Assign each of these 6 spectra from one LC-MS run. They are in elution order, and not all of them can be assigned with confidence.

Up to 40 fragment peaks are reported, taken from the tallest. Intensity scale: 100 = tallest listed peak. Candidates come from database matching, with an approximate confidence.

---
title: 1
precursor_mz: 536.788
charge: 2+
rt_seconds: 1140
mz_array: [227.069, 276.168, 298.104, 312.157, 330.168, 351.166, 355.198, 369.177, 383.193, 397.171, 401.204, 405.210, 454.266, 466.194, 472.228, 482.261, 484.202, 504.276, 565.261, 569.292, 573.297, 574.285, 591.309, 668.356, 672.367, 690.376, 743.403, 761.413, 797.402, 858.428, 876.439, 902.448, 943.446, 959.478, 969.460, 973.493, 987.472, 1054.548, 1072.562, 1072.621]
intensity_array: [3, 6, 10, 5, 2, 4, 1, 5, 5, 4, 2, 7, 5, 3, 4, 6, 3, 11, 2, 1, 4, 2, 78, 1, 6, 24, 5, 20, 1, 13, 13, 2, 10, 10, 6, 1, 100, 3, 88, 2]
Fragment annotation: 276.168 -> y2, 405.210 -> y3, 504.276 -> y4, 591.309 -> y5, 690.376 -> y6, 761.413 -> y7, 876.439 -> y8, 959.478 -> y9, 312.157 -> b3, 383.193 -> b4, 482.261 -> b5, 569.292 -> b6, 668.356 -> b7, 797.402 -> b8, 573.297 -> y5-H2O, 574.285 -> y5-NH3, 672.367 -> y6-H2O, 743.403 -> y7-H2O, 858.428 -> y8-H2O, 355.198 -> a4, 454.266 -> a5, 1072.562 -> precursor, 330.168 -> internal VET, 369.177 -> internal T[Dehydrated]DAV
Candidates, best first:
#1 LT[Dehydrated]DAVSVETR [70%]
#2 LTD[Dehydrated]AVSVETR [15%]
From protein: Vitamin B12 receptor (CCNA_01826, A0A0H3C7I0); Taxon: Caulobacter vibrioides

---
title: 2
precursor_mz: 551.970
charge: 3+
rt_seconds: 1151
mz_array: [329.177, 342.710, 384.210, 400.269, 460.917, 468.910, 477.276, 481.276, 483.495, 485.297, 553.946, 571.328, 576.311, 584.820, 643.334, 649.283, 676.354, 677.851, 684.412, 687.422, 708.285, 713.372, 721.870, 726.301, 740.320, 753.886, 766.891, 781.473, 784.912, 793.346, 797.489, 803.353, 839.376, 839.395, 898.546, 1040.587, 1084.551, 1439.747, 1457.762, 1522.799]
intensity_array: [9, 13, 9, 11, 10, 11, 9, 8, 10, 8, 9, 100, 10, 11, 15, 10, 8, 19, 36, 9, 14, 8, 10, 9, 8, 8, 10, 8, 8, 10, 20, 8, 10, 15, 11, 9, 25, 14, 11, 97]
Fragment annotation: 400.269 -> y3, 571.328 -> y5, 684.412 -> y6, 342.710 -> y6++, 797.489 -> y7, 898.546 -> y8, 485.297 -> y9++, 1457.762 -> y14, 1439.747 -> y14-H2O, 1522.799 -> y15-H2O, 839.395 -> b9-H2O
Candidates, best first:
#1 IT[Dehydrated]SADQSATLIGNKPR [15%]
#2 ITSAD[Dehydrated]QSATLIGNKPR [10%]
#3 ITSADQS[Dehydrated]ATLIGNKPR [5%]
#4 ITS[Dehydrated]ADQSATLIGNKPR [5%]

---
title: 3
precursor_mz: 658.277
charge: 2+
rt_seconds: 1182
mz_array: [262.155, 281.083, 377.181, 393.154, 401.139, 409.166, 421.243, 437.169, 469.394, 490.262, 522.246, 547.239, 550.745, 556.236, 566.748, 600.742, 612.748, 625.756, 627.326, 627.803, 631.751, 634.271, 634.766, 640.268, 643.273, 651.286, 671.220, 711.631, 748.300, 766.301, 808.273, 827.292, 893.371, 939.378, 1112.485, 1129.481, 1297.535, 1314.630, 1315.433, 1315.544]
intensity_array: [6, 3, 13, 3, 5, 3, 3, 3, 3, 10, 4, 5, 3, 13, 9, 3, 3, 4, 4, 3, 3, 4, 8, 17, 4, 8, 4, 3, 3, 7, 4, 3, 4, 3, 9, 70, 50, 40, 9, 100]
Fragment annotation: 262.155 -> y2, 377.181 -> y3, 490.262 -> y4, 627.326 -> y5, 766.301 -> y6, 1129.481 -> y9, 437.169 -> b4, 939.378 -> b8, 748.300 -> y6-H2O, 556.236 -> y9-H2O++, 671.220 -> b6-H2O, 808.273 -> b7-H2O
Candidates, best first:
#1 ADSYIDHIDSR with an aluminium ion in place of three protons (+23.958 Da); the site is not settled [90%]
From protein: Ferrichrome-iron receptor (CCNA_01856, A0A0H3C999); Taxon: Caulobacter vibrioides

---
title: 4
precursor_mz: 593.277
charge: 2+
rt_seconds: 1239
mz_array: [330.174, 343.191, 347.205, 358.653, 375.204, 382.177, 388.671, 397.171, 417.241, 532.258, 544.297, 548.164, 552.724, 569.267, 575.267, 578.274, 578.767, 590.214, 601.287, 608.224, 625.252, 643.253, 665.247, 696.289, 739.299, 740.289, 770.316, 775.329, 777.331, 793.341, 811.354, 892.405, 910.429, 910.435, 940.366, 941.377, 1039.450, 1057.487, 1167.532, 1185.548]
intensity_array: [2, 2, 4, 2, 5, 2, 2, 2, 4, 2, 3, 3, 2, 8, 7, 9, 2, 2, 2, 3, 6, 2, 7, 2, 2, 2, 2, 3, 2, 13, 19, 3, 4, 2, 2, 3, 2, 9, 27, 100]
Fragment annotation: 417.241 -> y4, 643.253 -> y6, 811.354 -> y8, 910.429 -> y9, 1057.487 -> y10, 375.204 -> b4, 940.366 -> b10, 1039.450 -> b11, 343.191 -> y3-NH3, 625.252 -> y6-H2O, 696.289 -> y7-H2O, 793.341 -> y8-H2O, 397.171 -> y8-H2O++, 892.405 -> y9-H2O, 347.205 -> a4, 1185.548 -> precursor
Candidates, best first:
#1 AGFVPASDGNVK plus an aluminium ion in place of three protons (+23.958 Da), site not determined [90%]
From protein: OAR protein (CCNA_00974, A0A0H3C6X0); Taxon: Caulobacter vibrioides

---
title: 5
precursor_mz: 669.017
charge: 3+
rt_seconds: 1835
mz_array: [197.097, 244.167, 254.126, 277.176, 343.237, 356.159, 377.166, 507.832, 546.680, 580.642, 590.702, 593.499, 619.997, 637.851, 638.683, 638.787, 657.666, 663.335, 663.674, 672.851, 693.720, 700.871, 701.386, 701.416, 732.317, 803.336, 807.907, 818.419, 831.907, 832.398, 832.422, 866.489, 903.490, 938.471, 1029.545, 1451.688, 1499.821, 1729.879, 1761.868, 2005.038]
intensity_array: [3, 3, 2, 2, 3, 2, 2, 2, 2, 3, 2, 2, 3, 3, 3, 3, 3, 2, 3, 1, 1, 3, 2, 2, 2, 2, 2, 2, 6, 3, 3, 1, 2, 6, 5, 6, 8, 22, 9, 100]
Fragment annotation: 244.167 -> y2, 343.237 -> y3, 700.871 -> y12++, 1499.821 -> y13, 1729.879 -> y15, 619.997 -> y16+++, 831.907 -> b14++, 1761.868 -> b15, 663.335 -> precursor-NH3+++, 2005.038 -> precursor, 663.674 -> precursor-NH3+++ M+1
Candidates, best first:
#1 FKDDVQ[Deamidated]YGDNRLPIVPK [25%]
#2 FKDDVQYGDN[Deamidated]RLPIVPK [15%]

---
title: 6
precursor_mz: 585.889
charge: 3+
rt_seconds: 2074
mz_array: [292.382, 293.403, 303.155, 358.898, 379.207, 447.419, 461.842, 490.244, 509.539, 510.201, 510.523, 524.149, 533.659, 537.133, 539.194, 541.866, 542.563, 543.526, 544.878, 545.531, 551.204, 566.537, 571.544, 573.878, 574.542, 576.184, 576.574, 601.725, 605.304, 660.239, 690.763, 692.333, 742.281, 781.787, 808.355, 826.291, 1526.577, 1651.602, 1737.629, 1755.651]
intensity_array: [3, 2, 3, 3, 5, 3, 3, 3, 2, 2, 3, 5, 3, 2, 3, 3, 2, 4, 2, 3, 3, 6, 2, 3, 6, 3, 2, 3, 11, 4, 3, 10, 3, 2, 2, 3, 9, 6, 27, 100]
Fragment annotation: 379.207 -> y3, 605.304 -> y5, 303.155 -> y5++, 692.333 -> y6, 1526.577 -> y13, 490.244 -> y4-H2O, 1755.651 -> precursor
Candidates, best first:
#1 NDFDGFNTDSPEFGR + a calcium ion in place of two protons (+37.947 Da) (site open) [40%]

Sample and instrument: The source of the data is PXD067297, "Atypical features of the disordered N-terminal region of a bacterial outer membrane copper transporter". Sample: Caulobacter vibrioides NA1000. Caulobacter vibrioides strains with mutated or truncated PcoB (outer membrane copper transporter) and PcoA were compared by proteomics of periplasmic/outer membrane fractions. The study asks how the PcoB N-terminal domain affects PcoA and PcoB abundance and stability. Conditions of this sample: strain: NA1000; medium: PYE. The digesting enzyme was trypsin. Acquisition was done on timsTOF Pro.